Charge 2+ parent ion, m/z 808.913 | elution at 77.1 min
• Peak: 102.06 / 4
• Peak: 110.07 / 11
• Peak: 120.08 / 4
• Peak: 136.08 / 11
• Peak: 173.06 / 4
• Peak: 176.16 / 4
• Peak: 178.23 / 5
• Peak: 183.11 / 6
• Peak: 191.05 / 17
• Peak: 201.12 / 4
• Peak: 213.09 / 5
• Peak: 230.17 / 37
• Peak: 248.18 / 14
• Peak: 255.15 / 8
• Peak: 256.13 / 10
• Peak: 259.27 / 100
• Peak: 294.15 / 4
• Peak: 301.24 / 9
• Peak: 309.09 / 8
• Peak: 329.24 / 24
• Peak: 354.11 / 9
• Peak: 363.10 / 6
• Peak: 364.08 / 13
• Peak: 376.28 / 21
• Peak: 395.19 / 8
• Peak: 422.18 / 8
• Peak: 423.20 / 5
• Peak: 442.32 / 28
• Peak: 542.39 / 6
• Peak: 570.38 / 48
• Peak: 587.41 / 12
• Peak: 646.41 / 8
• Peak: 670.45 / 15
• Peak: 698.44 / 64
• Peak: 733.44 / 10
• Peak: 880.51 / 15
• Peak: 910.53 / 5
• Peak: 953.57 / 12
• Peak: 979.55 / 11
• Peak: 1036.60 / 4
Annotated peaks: 376.28 = y1; 646.41 = y5; 733.44 = y6; 880.51 = y7; 1036.60 = y9; 120.08 = imm(F); 136.08 = imm(Y); 230.17 = tag ion
Proposed peptide: (ac)-M(ox)YIDGVFSGGGVK(tmt)
Conf.: probable
PTMs: acetylation on the N-terminus, oxidation on M1 and a TMT 6/10/11-plex tag on K13
Molecular formula: C70[13C]4H114N15[15N]O22S
Calculated mass: 1615.8119 Da
Explained intensity: 19%
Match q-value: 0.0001
Source protein: Uncharacterized protein YqhO (yqhO, P54513)
Taxon: Bacillus subtilis
Neutral mass: 1615.811 Da

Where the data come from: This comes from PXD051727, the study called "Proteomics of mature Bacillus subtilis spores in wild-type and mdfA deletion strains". Organism of origin: Bacillus subtilis PY79. Sample conditions: strain: PY79; material: mature spores; extract: high pH reversed-phase peptide fraction; fraction: 3. Digestion enzyme: trypsin. Instrument: Orbitrap Fusion.